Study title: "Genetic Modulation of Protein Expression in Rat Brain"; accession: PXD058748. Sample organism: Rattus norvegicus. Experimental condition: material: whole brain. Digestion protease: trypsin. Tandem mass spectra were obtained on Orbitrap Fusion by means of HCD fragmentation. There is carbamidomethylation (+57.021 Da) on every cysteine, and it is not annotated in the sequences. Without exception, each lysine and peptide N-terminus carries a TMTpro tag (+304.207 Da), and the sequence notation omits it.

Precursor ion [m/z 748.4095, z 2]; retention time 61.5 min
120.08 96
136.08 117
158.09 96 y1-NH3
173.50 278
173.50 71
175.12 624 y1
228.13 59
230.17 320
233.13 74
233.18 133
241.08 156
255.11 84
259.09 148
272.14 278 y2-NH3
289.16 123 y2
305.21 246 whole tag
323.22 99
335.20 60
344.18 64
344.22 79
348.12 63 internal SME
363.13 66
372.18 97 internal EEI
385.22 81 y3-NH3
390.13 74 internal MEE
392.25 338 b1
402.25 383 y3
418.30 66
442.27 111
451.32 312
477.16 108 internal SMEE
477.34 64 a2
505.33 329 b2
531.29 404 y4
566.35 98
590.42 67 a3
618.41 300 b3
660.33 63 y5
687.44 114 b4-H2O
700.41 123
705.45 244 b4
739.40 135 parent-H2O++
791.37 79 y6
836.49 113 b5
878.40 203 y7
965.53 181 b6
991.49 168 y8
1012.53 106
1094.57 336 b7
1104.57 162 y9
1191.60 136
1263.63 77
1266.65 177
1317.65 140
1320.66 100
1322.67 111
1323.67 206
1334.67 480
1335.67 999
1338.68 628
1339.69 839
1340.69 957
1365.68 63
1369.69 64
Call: SLISMEEINR
Posterior probability: 99%
Modified residues: only the fixed ones
Chemical formula: C57[13C]7H111N15[15N]2O21S
Bond coverage: 9 of 9
Stretches of unproven order: none